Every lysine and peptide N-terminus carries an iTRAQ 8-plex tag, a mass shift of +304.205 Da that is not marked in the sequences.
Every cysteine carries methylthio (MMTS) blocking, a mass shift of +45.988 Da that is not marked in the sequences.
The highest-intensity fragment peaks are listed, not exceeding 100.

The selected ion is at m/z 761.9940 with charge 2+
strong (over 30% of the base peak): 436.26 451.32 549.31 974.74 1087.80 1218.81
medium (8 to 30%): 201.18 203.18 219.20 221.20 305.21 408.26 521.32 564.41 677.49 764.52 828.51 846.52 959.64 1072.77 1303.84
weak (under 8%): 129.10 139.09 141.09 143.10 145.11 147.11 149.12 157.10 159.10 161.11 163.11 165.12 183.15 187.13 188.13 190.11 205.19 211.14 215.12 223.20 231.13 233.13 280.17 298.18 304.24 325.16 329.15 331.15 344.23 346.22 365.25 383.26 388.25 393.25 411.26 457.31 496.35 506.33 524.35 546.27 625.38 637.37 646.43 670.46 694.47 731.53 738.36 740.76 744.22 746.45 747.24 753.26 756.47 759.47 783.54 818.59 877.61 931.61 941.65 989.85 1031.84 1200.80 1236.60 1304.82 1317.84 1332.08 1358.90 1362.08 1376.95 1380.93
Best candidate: MLPLSLLK
Confidence: 99%
Lower-ranked matches: nothing close
Modified residues: only the fixed ones; Theoretical neutral mass: 1521.9778 Da; Intensity explained: 59%; Cleavages seen: 7 of 7; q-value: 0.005; Precursor neutral mass: 1521.973 Da; Residues the ladder does not order: none
Peak assignments:
y1 451.32
y2 564.41
y3 677.49
y4 764.52
y5 877.61
y6 974.74
y7 1087.80
b1 436.26
b2 549.31
b3 646.43
b4 759.47
b5 846.52
b6 959.64
b7 1072.77
y4-H2O 746.45
b5-H2O 828.51
b6-H2O 941.65
a1 408.26
a2 521.32
a4 731.53

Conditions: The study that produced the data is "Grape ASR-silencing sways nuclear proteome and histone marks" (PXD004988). Source species: Vitis vinifera. The study examines how RNAi knockdown of the grape ASR gene VvMSA affects the nuclear proteome of embryogenic cells. Nuclear proteins from wild-type and VvMSA-RNAi cells, four biological replicates each, were split into three sequential extraction fractions. Each fraction set was compared by iTRAQ 8-plex after SCX peptide fractionation. Conditions of this sample: strain: 41B embryogenic cell line; material: nuclei of embryogenic suspension cells; medium: half-strength MS medium with glycerol, maltose and naphthoxyacetic acid; extract: NaCl fraction (nucleosolic proteins); itraq mix: wild type (4 channels) and VvMSA-RNAi (4 channels). Digested with trypsin. Source instrument: LTQ Orbitrap Velos. Expect fragment mass errors of up to 0.5 m/z.